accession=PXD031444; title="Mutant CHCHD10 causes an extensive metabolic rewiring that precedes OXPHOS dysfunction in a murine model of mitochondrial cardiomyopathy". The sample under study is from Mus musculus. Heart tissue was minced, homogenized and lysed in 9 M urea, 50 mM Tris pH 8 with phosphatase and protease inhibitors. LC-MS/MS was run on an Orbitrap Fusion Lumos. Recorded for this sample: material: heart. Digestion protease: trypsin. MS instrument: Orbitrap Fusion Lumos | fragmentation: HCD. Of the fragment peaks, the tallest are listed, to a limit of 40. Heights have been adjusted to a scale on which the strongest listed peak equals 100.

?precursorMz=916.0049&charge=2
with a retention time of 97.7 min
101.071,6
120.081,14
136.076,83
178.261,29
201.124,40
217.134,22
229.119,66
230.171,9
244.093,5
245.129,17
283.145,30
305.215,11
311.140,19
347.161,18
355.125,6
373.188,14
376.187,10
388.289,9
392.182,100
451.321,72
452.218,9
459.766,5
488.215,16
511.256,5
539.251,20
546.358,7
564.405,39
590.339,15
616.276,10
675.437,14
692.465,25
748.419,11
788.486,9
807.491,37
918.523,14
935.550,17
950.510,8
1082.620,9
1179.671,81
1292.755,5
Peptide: DIYFLPFQDQLK[+304.2071] (99%)
Modified residues: a TMTpro tag on K12; Chemical formula: C82[13C]7H132N16[15N]2O23; Theoretical neutral mass: 1829.9888 Da; Cleavages seen: 10 of 11; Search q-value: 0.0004; Taxon: Mus musculus; Precursor neutral mass: 1829.995 Da; Residues whose order the peaks leave open: D1-I2
Fragment matches:
y1	451.321
y2	564.405
y3	692.465
y4	807.491
y5	935.550
y6	1082.620
y7	1179.671
y7++	590.339
y8	1292.755
b2	229.119
b3	392.182
b4	539.251
y3-NH3	675.437
y5-NH3	918.523
a2	201.124
a4	511.256
internal-PF-CO	217.134
internal-QD	244.093
internal-PF	245.129
internal-YF-CO	283.145
internal-YF	311.140
internal-PFQ	373.188
internal-PFQD	488.215
internal-PFQDQ	616.276
imm Q	101.071
imm F	120.081
imm Y	136.076
intact tag	305.215